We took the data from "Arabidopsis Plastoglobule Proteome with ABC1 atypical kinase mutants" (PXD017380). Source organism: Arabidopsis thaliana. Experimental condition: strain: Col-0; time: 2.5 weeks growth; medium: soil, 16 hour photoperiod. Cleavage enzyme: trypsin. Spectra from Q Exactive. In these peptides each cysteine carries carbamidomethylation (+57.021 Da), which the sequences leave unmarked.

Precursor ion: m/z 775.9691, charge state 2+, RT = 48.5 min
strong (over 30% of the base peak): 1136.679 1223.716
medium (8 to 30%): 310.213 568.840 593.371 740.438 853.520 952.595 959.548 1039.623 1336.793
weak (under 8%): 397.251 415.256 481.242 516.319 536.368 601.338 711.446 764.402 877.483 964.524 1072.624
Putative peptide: LTLSPSVIFGYLLK
Certainty: confident, 99%
Modifications: none; Monoisotopic mass: 1549.9120 Da; Precursor error: +7.5 ppm; Share of listed intensity explained: 88%; Protein match: Photosystem II CP43 reaction center protein (psbC, P56778); Protein positions: 202-215; Residues whose order the peaks leave open: L1-T2, G10-K14
Interpreted peaks: b3-H2O (310.213), b4-H2O (397.251), b4 (415.256), y10^2 (568.840), y5 (593.371), int. PSVIFG (601.338), y6 (740.438), y7 (853.520), y8 (952.595), y9 (1039.623), y10 (1136.679), y11 (1223.716), y12 (1336.793)